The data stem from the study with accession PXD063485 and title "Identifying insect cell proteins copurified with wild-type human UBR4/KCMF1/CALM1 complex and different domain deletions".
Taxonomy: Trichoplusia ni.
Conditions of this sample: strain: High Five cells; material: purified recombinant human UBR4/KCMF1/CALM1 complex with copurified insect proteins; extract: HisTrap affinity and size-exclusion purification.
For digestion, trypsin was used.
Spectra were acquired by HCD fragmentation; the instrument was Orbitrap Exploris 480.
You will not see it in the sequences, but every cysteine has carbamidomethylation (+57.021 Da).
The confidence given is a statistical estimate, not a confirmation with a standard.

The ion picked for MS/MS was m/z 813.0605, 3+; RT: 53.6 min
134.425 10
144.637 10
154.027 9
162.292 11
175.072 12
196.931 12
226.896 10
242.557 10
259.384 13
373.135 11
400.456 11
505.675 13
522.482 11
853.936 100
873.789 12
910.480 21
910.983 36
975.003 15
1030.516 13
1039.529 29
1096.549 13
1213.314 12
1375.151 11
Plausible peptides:
1) SSADQEIPMCYELRPAAVLMR, probability 90%
Theoretical neutral mass: 2436.1600 Da
Mass error: -0.1 ppm
Explained intensity: 52%
Cleavages seen: 5 of 20
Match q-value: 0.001
Protein: Uncharacterized protein LOC113498627 (LOC113498627, A0A7E5W1L2)
Protein positions: 295-315
What each peak is:
134.425 10 unknown
144.637 10 unknown
154.027 9 unknown
162.292 11 unknown
175.072 12 b2
196.931 12 unknown
226.896 10 unknown
242.557 10 unknown
259.384 13 unknown
373.135 11 unknown
400.456 11 unknown
505.675 13 unknown
522.482 11 unknown
853.936 100 y14^2
873.789 12 unknown
910.480 21 y15^2
910.983 36 y15^2 M+1
975.003 15 y16^2
1030.516 13 y17-NH3^2
1039.529 29 unknown
1096.549 13 y18^2
1213.314 12 unknown
1375.151 11 unknown